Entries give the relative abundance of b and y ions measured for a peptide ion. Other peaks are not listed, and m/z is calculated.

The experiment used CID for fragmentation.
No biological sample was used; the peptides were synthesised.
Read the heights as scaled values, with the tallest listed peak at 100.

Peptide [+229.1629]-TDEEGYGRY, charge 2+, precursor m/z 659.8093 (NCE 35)
279.637[2] "y4++"
331.218[9] "b1"
338.182[3] "y2"
395.204[3] "y3"
437.190[2] "y7++"
446.245[100] "b2"
494.704[8] "y8++"
558.267[5] "y4"
569.272[98] "b8++"
575.287[39] "b3"
615.289[71] "y5"
704.330[58] "b4"
744.331[34] "y6"
761.352[28] "b5"
873.374[82] "y7"
924.415[27] "b6"
981.436[17] "b7"
988.401[12] "y8"
1137.537[1] "b8"

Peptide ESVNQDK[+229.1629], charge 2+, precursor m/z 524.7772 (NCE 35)
217.082[1] "b2"
316.150[4] "b3"
367.206[31] "y4++"
376.276[58] "y1"
416.740[24] "y5++"
430.193[7] "b4"
460.256[4] "y6++"
491.303[100] "y2"
558.252[8] "b5"
619.361[37] "y3"
673.279[7] "b6"
733.404[26] "y4"
832.473[2] "y5"

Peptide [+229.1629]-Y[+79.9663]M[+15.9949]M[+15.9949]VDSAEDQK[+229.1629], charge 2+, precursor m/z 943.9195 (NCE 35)
376.276[10] "y1"
473.200[6] "b1"
504.334[87] "y2"
619.361[16] "y3"
620.235[6] "b2"
748.404[10] "y4"
767.271[2] "b3"
819.441[9] "y5"
866.339[16] "b4"
906.473[100] "y6"
981.366[50] "b5"
1021.500[15] "y7"
1068.398[2] "b6"
1120.568[6] "y8"
1139.435[2] "b7"
1267.604[2] "y9"
1268.478[12] "b8"
1383.505[51] "b9"
1414.639[2] "y10"
1511.563[4] "b10"

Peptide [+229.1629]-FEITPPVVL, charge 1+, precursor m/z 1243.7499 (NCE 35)
377.239[3] "b1"
506.281[28] "b2"
524.344[27] "y5"
619.365[33] "b3"
625.392[2] "y6"
720.413[100] "b4"
817.466[3] "b5"
914.518[1] "b6"
1013.587[33] "b7"
1112.655[70] "b8"

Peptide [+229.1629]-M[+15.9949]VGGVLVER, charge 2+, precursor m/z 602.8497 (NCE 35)
175.119[31] "y1"
304.162[7] "y2"
377.206[38] "b1"
403.230[8] "y3"
414.751[2] "y8++"
476.274[21] "b2"
516.314[16] "y4"
533.295[5] "b3"
590.317[3] "b4"
615.382[5] "y5"
672.404[17] "y6"
689.385[47] "b5"
729.425[92] "y7"
802.469[62] "b6"
828.494[93] "y8"
901.538[44] "b7"
1030.580[100] "b8"

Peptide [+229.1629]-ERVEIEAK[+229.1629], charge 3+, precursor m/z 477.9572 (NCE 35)
224.160[2] "y2++"
258.161[23] "b2++"
307.695[6] "b3++"
345.223[2] "y4++"
359.213[12] "b1"
372.216[77] "b4++"
376.276[42] "y1"
428.758[17] "b5++"
447.313[100] "y2"
459.279[4] "y6++"
493.279[58] "b6++"
515.314[8] "b2"
528.798[12] "b7++"
537.329[40] "y7++"
576.355[62] "y3"
689.440[44] "y4"
743.425[4] "b4"
818.482[4] "y5"
856.509[2] "b5"
917.551[6] "y6"
985.552[4] "b6"